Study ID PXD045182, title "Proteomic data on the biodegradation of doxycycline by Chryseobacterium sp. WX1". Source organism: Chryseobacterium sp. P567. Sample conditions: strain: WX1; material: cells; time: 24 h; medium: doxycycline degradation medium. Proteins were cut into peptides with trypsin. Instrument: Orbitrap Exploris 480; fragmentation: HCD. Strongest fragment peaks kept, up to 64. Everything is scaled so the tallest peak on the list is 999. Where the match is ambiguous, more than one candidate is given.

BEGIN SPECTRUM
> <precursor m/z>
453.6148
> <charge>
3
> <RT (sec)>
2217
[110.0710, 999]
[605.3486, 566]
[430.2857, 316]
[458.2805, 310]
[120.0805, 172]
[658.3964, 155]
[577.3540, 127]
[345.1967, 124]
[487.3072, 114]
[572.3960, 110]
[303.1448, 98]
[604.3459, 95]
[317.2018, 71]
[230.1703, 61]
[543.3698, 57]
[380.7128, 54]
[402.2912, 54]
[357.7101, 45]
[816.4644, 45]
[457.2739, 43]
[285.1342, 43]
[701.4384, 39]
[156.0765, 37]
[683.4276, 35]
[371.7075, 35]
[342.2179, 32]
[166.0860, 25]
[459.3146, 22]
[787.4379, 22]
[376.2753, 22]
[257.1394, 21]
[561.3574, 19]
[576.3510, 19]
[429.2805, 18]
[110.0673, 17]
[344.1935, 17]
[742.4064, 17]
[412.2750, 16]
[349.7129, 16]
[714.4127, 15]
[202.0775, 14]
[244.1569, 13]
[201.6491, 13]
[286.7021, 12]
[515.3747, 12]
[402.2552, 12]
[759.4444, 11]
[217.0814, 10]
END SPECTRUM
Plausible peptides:
  (tmt)-SIIDELT(-h2o)K(tmt), high
Elemental formula: C56[13C]8H109N11[15N]2O18 | Calculated mass: 1357.8223 Da | Cleavages seen: 7 of 7 | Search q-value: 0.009 | Precursor neutral mass: 1357.823 Da | Order taken from the database: none
Marked peaks: 230.1703: whole tag, 286.7021: y3++, 317.2018: b1, 342.2179: y4-H2O++, 376.2753: y1, 402.2912: a2, 412.2750: b2-H2O, 430.2857: b2, 459.3146: y2, 515.3747: a3, 543.3698: b3, 572.3960: y3, 658.3964: b4, 683.4276: y4-H2O, 701.4384: y4, 759.4444: a5, 787.4379: b5, 816.4644: y5